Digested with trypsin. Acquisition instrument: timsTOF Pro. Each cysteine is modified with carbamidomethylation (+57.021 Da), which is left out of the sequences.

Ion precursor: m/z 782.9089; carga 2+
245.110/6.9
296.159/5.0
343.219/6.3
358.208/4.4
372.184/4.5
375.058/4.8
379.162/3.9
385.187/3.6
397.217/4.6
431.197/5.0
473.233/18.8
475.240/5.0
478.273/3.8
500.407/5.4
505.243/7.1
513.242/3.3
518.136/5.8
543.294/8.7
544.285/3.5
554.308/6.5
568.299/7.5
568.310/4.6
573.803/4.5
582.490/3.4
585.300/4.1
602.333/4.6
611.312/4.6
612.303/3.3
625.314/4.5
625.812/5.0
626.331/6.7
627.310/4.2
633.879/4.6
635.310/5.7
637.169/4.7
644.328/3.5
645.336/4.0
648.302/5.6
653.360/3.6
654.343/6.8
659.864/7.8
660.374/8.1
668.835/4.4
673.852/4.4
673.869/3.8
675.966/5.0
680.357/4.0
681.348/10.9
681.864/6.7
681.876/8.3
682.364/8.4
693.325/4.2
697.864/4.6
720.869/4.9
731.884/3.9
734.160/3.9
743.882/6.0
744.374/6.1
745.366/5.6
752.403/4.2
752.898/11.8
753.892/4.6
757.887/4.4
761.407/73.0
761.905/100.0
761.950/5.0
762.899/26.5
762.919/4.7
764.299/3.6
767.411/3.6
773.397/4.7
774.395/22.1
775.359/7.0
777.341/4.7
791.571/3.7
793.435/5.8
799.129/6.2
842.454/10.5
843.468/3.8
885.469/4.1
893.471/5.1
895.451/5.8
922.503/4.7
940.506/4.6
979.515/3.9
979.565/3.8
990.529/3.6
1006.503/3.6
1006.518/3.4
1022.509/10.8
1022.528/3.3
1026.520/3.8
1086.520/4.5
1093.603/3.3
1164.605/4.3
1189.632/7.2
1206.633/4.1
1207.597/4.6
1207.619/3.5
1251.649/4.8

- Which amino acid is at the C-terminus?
  Lysine, symbol K.

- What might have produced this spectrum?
  AMINLHIQK[+43.0058]DNPK
Confidence: fairly confident, 90%

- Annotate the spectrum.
  y3 at 358.208, b7^2 at 397.217, y4 at 473.233, b5 at 543.294, y9^2 at 568.310, y5-18 at 626.331, y5-17 at 627.310, y5 at 644.328, b6 at 680.357, y11^2 at 681.876, parent-17^2 at 774.395, b7 at 793.435, y7 at 885.469, y8 at 1022.528, b10-18 at 1189.632, b10 at 1207.619

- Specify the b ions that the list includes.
  b5, b6, b7 and b10.

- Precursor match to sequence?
  With a calculated m/z of 782.9168, the error comes to -10.2 ppm.

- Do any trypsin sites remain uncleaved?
  None.

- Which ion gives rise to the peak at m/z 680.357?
  Peak at m/z 680.357, assigned b6: the first 6 residues (AMINLH), charge 1+.